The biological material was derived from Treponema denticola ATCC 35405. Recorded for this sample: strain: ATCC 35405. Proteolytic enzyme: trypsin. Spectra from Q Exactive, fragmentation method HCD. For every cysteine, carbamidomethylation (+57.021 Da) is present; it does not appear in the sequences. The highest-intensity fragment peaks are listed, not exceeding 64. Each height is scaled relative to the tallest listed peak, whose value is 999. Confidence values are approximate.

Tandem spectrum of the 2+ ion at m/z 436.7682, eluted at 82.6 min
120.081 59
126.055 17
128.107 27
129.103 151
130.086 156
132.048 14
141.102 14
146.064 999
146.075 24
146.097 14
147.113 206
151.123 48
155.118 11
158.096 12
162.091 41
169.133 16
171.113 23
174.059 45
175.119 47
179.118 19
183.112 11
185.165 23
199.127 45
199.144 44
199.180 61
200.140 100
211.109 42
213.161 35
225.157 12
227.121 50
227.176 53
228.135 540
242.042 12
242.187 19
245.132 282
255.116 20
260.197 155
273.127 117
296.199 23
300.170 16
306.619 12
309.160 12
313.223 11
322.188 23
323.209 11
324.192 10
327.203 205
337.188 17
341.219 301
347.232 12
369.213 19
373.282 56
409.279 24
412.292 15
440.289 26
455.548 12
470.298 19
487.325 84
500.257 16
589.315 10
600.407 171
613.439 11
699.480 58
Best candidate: [Delta:H(2)C(2)]-M[Oxidation]VLNLLK
Conf.: 0.90
Mods: an acetaldehyde adduct on the N-terminus and oxidation on M1 | Calculated monoisotopic mass: 871.5201 Da | Mass error: +2.0 ppm | Share of listed intensity explained: 82% | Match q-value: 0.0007 | Protein: Glutamate mutase epsilon subunit (glmE, Q73KI2) | Precursor neutral mass: 871.522 Da | Order not shown by the fragments: none
Annotation: 147.113 (y1), 260.197 (y2), 373.282 (y3), 487.325 (y4), 600.407 (y5), 699.480 (y6), 174.059 (b1), 273.127 (b2), 500.257 (b4), 129.103 (y1-H2O), 130.086 (y1-NH3), 242.187 (y2-H2O), 470.298 (y4-NH3), 255.116 (b2-H2O), 146.064 (a1), 245.132 (a2), 185.165 (VL-CO internal), 199.180 (LL-CO internal), 200.140 (LN-CO internal), 213.161 (VL internal), 227.176 (LL internal), 228.135 (LN internal), 327.203 (VLN internal), 341.219 (LNL internal), 440.289 (VLNL internal)